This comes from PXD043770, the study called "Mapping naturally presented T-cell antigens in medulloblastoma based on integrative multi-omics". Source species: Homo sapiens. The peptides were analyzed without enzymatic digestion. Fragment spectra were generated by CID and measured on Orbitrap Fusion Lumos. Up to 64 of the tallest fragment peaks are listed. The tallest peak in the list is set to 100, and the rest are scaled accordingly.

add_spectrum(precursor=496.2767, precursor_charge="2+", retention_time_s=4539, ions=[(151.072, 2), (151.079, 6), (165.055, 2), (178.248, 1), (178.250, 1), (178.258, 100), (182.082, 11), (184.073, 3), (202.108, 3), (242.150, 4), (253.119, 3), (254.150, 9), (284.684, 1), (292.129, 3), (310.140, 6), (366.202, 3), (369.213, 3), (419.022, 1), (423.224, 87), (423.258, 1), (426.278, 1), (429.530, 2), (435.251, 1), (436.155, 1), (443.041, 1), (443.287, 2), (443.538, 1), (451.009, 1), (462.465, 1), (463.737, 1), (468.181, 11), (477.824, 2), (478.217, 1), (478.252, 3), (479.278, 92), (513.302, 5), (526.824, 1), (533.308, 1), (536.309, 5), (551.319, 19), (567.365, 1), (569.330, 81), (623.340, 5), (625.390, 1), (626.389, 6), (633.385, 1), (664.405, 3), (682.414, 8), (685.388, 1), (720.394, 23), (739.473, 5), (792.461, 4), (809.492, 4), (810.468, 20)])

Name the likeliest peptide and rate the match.
ASLPSILQY, 99%

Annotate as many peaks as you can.
ion	m/z
y1 +Y	182.082
y2 +Q	310.140
y3 +L	423.224
y4 +I	536.309
y5 +S	623.340
y6 +P	720.394
b4	369.213
b6 +SI	569.330
b7 +L	682.414
b8 +Q	810.468
y2-H2O	292.129
b3-H2O	254.150
b6-H2O	551.319
b7-H2O	664.405
b8-H2O	792.461
internal-LQ	242.150

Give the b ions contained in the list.
b4, b6, b7 and b8.

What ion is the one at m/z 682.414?
mz=682.414; ion=b7; description=the first 7 residues (ASLPSIL), charge 1+

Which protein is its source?
Methylcytosine dioxygenase TET2 (TET2, Q6N021), residues 584 to 592.

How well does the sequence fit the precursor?
By calculation the m/z is 496.2766, which means an error of +0.3 ppm.